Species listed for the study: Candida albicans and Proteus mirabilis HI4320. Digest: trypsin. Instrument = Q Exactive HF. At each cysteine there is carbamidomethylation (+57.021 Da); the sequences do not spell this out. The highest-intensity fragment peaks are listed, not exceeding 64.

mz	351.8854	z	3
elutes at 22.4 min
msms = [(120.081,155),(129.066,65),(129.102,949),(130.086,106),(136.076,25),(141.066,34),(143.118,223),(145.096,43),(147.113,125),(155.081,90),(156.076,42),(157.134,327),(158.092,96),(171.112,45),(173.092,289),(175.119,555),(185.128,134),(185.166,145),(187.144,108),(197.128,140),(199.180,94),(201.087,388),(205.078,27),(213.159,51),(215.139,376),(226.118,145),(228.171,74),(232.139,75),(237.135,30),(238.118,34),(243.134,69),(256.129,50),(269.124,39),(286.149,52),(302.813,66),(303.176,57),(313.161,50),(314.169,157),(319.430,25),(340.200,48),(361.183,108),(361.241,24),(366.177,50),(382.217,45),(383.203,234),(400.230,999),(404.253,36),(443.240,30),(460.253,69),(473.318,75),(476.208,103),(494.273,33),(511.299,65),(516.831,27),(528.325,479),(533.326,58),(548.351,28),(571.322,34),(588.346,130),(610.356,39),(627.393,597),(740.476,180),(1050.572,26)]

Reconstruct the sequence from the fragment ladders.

The 3+ precursor at m/z 351.8854 corresponds to a neutral mass of 1052.634 Da.

For the y series, read from the C-terminus and start from water plus a proton (19.018):
y1 175.119: +156.101 = R
y2 303.176: +128.057 = Q
y3 400.230: +97.054 = P
y4 528.325: +128.095 = K
y5 627.393: +99.068 = V
y6 740.476: +113.083 = L/I
From the last y ion up to MH+: 313.17 = an unresolved gap

Series: b; read from: N-terminus; start: a proton (1.007):
b2 185.128: +184.121 = maybe A + L/I; order not shown
b3 314.169: +129.041 = E

Combined: [gap 184.121]ELVKPQR. These steps give only the mass of each gap. L stands for leucine or isoleucine, which have the same mass.

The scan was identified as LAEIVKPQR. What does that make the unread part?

184.121 Da is LA, whose residues add up to 184.121.
Total: 1052.634 Da calculated, 1052.634 Da from the precursor.

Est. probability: 99%
Identified fragments:
400.23	y3
627.39	y5
175.12	y1
528.33	y4
201.09	int. AE
215.14	int. EI-CO
157.13	a2
173.09	int. AE-CO
383.20	y3-NH3
740.48	y6
314.17	b3
226.12	int. PQ
185.17	int. IV-CO
185.13	b2
158.09	y1-NH3
228.17	int. VK
243.13	int. EI
511.30	y4-NH3
303.18	y2
286.15	y2-NH3
213.16	int. IV
382.22	y3-H2O